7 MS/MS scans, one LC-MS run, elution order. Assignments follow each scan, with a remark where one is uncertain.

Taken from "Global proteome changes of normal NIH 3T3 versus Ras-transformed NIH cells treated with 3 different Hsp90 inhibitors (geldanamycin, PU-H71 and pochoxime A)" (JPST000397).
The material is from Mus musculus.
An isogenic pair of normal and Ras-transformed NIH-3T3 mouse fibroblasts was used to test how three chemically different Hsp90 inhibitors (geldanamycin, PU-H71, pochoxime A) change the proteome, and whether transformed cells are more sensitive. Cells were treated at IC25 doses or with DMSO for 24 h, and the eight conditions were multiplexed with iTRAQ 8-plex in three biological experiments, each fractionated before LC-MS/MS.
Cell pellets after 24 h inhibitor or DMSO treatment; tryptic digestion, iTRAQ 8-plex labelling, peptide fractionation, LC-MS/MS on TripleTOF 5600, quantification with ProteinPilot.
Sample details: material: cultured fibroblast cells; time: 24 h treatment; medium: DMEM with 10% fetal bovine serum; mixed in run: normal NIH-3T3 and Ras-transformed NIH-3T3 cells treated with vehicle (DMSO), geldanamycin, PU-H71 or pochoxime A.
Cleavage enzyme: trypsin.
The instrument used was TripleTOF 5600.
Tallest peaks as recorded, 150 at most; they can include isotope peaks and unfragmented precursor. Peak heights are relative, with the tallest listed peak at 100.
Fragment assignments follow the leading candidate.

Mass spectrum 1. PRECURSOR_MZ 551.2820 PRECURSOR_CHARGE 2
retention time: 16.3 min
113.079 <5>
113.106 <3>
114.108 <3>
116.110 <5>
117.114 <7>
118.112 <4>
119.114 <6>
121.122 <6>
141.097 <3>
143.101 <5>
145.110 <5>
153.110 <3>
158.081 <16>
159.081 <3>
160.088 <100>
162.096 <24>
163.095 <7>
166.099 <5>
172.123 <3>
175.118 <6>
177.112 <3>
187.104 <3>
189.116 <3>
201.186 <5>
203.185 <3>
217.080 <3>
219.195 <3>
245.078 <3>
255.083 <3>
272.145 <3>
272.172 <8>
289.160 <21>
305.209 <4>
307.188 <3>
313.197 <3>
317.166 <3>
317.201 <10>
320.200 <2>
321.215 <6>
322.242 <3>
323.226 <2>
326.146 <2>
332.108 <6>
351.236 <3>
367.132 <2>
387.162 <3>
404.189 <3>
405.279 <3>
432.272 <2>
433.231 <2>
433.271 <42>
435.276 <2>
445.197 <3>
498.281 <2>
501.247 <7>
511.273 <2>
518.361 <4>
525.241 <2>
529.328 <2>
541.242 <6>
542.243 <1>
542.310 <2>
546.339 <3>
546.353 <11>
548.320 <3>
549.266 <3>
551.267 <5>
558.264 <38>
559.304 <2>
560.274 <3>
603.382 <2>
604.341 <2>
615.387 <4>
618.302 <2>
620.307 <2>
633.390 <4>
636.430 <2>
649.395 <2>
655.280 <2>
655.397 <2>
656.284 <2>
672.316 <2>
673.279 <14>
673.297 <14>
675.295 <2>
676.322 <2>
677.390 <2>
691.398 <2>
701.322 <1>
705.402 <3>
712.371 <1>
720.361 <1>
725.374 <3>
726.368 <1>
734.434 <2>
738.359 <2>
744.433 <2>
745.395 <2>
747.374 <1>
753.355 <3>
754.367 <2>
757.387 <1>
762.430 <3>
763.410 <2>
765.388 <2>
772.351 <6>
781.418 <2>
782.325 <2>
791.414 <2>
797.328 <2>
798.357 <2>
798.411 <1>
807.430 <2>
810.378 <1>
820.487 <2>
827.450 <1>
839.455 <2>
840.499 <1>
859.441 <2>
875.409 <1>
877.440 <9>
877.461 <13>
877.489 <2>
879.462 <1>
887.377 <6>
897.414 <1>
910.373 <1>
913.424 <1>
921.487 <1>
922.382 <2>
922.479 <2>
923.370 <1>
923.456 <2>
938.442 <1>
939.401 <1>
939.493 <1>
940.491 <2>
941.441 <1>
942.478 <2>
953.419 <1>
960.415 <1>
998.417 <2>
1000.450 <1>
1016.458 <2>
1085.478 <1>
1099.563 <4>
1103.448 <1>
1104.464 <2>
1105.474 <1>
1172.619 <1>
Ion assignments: nothing assigned
Ranking: unassigned

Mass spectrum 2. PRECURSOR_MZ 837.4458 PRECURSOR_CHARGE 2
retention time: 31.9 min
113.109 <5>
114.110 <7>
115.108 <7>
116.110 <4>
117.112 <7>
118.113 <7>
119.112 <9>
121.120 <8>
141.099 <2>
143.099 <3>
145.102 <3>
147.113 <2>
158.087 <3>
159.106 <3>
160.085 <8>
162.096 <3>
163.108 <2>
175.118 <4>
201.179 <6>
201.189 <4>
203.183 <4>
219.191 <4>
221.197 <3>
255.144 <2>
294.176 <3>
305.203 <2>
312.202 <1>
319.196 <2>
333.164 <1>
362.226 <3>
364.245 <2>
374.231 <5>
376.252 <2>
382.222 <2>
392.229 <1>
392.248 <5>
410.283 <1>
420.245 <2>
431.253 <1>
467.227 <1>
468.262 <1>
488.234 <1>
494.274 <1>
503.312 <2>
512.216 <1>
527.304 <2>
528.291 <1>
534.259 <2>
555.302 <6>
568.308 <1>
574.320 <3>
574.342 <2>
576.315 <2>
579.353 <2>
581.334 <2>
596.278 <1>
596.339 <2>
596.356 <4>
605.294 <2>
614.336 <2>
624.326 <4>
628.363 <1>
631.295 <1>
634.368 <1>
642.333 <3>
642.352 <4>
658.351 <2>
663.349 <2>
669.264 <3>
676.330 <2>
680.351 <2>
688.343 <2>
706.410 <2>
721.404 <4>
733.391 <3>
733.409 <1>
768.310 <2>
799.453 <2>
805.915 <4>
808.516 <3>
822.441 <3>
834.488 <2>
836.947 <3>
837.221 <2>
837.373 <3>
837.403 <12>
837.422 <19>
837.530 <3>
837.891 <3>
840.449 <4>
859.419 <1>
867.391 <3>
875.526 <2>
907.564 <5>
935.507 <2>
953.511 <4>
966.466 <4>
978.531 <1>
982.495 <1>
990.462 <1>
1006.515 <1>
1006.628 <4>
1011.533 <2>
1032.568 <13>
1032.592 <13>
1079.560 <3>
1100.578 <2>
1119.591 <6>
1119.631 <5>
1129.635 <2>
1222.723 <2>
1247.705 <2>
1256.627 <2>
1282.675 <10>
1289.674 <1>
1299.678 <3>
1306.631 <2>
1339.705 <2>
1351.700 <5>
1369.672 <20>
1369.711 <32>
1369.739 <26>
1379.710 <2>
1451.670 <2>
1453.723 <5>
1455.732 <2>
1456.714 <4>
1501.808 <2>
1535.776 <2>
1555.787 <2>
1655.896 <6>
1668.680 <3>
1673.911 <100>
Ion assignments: nothing assigned
Ranking: none found

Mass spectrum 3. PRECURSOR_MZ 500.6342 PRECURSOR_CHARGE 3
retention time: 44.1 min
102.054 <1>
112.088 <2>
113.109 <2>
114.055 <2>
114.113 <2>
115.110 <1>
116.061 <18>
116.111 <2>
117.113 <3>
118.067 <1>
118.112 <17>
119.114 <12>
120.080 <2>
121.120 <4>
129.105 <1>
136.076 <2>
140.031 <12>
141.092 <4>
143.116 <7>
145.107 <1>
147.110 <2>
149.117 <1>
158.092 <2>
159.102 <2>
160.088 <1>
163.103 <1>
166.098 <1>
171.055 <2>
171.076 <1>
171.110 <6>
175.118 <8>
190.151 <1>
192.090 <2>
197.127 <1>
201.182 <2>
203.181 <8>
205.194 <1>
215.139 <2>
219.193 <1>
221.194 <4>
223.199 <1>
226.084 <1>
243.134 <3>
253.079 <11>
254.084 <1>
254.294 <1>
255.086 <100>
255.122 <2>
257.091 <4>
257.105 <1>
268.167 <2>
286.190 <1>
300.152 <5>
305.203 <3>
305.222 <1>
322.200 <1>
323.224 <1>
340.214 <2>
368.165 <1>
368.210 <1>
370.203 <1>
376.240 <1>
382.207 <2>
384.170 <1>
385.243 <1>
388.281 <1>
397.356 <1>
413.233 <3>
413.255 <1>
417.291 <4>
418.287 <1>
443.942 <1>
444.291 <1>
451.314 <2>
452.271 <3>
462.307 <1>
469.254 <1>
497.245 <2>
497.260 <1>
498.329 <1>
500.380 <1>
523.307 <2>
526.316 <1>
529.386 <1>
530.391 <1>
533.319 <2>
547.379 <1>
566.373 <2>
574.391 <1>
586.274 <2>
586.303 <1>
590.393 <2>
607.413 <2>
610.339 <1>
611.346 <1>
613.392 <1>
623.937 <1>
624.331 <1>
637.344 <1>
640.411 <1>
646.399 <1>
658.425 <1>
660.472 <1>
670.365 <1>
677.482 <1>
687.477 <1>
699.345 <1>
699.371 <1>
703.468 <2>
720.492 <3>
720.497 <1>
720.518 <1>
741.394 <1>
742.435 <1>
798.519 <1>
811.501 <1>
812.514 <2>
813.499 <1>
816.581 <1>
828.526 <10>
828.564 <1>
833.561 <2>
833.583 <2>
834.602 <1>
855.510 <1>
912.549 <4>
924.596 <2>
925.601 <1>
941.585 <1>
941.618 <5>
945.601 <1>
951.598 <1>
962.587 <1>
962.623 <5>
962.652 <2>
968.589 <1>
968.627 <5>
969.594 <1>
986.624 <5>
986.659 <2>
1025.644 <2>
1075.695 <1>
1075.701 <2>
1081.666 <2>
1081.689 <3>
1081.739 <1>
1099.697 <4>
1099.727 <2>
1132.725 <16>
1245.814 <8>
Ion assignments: y(1) +R (175.118), y(2) +K(itraq8) (607.413), y(3) +L (720.492), y(4) +I (833.583), y(4)^2+ (417.291), y(1)-17 (158.092), y(2)-17 (590.393), y(3)-17 (703.468), reporter (113.109), reporter (114.113), reporter (115.110), reporter (116.111), reporter (117.113), reporter (118.112), reporter (119.114), reporter (121.120)
Ranking:
- (itraq8)-MAC(cam)ILK(itraq8)R | 50%
- another sequence or form | 50%

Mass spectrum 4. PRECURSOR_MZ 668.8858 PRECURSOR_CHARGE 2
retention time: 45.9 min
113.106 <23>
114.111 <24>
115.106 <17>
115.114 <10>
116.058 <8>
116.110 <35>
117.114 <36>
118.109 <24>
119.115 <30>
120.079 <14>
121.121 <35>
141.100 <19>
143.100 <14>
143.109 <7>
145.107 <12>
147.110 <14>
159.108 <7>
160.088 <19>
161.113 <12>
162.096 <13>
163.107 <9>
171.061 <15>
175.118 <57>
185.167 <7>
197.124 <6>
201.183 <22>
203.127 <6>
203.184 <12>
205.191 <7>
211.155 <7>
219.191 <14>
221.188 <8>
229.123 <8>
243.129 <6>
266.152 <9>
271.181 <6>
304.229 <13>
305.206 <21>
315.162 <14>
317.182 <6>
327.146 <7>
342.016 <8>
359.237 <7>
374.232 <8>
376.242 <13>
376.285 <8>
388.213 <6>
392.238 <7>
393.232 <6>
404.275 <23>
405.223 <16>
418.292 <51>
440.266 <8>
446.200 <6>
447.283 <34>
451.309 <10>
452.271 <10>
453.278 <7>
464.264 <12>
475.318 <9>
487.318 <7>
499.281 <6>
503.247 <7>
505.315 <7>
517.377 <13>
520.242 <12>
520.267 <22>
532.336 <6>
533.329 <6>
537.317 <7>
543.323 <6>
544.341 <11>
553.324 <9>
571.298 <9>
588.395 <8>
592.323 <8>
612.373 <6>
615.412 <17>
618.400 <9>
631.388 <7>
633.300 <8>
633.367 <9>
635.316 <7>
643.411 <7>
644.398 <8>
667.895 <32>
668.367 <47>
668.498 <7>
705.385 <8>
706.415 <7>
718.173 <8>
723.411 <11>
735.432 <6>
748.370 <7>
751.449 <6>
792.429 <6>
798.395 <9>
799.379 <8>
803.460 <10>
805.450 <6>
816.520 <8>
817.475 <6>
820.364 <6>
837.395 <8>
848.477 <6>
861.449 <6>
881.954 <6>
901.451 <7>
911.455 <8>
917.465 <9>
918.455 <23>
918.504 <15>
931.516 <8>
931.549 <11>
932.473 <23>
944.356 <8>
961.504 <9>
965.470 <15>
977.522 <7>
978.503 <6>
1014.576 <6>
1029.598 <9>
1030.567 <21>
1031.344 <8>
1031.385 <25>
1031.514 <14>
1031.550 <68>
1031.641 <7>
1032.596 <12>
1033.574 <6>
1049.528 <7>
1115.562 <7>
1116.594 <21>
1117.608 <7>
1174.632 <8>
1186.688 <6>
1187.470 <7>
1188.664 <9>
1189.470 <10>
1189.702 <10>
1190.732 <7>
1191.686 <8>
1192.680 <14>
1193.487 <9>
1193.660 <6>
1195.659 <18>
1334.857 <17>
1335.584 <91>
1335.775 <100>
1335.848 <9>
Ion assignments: nothing assigned
Ranking: unidentified

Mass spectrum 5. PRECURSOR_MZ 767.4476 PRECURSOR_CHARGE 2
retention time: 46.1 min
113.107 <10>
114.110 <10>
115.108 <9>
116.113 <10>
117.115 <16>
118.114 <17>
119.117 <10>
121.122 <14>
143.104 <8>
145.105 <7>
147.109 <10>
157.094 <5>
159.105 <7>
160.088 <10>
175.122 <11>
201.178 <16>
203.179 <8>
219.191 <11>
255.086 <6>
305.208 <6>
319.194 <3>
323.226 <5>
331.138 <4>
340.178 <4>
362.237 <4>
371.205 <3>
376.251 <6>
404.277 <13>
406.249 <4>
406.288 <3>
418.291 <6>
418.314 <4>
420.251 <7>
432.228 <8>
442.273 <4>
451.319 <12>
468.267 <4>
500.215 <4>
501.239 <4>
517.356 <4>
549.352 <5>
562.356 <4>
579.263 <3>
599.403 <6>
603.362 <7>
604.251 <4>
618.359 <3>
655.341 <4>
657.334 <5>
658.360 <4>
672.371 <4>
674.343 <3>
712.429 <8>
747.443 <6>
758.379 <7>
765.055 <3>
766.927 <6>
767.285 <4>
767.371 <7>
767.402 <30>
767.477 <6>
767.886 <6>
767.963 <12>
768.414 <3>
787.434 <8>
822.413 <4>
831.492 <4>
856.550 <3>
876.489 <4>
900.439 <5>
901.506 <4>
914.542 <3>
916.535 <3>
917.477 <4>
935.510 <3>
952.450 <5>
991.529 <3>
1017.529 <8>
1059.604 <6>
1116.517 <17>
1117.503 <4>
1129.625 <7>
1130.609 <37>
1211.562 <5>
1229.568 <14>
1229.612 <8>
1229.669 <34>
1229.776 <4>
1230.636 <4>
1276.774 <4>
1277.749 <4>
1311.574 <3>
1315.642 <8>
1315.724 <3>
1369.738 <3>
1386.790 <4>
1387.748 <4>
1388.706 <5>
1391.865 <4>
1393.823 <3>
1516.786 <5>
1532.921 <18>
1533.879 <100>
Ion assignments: nothing assigned
Ranking: unknown

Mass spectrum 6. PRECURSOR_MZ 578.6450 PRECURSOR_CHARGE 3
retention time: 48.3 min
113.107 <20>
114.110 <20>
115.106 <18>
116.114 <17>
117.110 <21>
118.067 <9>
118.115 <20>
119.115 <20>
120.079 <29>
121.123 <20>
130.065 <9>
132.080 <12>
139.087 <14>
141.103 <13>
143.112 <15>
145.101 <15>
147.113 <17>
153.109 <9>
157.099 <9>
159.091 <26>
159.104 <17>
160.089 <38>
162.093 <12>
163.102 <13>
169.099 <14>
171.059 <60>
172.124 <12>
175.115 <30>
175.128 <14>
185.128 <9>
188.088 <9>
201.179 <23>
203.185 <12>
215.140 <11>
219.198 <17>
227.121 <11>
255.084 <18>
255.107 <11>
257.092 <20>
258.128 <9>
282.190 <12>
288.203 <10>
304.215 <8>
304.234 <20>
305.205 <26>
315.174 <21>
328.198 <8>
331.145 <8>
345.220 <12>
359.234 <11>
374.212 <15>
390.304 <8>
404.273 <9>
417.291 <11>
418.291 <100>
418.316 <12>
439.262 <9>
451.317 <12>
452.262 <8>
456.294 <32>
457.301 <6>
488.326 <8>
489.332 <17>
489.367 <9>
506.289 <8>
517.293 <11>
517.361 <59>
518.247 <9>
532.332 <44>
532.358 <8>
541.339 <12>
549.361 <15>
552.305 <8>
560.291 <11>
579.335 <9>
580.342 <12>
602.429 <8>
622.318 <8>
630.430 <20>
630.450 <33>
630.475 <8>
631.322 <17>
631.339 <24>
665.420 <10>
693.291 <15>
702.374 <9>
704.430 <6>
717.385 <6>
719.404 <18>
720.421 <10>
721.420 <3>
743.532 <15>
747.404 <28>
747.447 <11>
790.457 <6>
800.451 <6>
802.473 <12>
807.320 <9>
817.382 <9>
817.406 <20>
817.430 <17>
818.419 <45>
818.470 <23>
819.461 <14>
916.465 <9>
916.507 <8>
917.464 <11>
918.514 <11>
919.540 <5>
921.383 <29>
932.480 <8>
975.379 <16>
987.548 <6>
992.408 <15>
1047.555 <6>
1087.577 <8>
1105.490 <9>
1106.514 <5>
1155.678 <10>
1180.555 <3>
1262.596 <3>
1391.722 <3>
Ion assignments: nothing assigned
Ranking: no peptide assigned

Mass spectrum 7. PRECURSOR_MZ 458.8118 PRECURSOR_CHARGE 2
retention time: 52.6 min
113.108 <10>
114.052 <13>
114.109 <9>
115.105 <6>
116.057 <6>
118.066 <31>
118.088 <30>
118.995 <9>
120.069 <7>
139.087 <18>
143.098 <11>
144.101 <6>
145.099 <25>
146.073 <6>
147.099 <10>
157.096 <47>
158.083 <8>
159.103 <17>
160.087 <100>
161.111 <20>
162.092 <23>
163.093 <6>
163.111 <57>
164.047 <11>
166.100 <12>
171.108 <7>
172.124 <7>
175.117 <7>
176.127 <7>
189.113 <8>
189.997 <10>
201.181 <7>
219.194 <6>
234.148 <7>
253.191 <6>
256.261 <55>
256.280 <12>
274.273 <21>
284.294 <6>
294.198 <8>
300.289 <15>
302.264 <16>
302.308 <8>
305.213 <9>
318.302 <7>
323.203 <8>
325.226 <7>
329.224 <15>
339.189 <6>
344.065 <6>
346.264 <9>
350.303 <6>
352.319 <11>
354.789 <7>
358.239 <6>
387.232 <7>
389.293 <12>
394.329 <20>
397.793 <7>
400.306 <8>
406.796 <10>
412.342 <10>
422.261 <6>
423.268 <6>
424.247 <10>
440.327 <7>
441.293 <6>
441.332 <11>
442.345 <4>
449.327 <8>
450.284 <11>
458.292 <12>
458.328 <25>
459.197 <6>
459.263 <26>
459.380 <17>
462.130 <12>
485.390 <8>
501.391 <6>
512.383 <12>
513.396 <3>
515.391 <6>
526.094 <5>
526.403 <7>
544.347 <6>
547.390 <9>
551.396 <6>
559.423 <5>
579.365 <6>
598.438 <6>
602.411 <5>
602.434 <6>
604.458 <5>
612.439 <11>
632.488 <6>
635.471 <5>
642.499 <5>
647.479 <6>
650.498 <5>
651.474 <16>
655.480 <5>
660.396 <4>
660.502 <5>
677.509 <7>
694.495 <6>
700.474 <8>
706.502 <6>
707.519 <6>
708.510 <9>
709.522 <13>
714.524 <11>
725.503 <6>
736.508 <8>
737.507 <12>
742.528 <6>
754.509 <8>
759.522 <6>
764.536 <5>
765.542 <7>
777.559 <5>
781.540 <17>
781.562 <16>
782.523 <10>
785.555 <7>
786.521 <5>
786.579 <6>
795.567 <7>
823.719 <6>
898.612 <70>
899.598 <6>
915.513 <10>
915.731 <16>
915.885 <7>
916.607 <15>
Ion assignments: nothing assigned
Ranking: unidentified